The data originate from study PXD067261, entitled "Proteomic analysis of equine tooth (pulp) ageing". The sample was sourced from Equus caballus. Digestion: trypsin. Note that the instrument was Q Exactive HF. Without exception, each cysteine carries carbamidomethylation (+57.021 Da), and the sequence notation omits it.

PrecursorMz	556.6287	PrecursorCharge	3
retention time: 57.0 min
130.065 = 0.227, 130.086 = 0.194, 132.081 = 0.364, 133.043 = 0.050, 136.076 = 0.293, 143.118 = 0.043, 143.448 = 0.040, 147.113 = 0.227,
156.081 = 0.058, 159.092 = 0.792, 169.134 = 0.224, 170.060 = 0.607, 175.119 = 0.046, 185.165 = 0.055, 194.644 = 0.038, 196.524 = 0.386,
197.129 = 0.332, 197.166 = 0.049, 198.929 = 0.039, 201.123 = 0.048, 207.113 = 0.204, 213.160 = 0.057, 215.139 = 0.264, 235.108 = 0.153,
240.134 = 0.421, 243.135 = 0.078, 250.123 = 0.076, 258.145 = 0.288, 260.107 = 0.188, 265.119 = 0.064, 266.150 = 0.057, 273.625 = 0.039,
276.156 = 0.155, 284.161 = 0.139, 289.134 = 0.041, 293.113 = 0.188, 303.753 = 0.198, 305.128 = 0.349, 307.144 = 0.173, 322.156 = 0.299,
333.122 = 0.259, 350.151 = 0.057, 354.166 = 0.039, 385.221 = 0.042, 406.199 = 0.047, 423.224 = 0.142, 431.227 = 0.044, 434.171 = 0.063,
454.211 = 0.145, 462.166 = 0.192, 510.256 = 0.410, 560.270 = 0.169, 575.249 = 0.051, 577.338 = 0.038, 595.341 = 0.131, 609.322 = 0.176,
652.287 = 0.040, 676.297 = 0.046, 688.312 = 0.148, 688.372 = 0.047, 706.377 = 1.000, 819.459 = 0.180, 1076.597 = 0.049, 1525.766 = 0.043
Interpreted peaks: 147.113: y1 +K, 276.156: y2 +E, 423.224: y3 +F, 510.256: y4 +S, 609.322: y5 +V, 706.377: y6 +P, 819.459: y7 +I, 1076.597: y9 +EK, 595.341: y10 2+ +I, 350.151: b2 +WY, 130.086: y1-NH3, 258.145: y2-H2O, 406.199: y3-NH3, 688.372: y6-H2O, 322.156: a2, 169.134: int. PV-CO, 197.129: int. PV, 207.113: int. SF-CO, 215.139: int. EI-CO, 235.108: int. SF, 243.135: int. EI, 265.119: int. YE-CO, 266.150: int. PVS-H2O, 284.161: int. PVS, 293.113: int. YE, 431.227: int. PVSF, 560.270: int. PVSFE, 136.076: imm Y, 159.092: imm W
Top candidate: WYEIEKIPVSFEK (99%)
Modifications: none
Molecular formula: C81H118N16O22
Mass error: +2.2 ppm
Share of listed intensity explained: 58%
Cleavages seen: 10 of 12
Source protein: Apolipoprotein D (APOD, A0A9L0SZP4)
Residues: 144-156
Precursor neutral mass: 1666.864 Da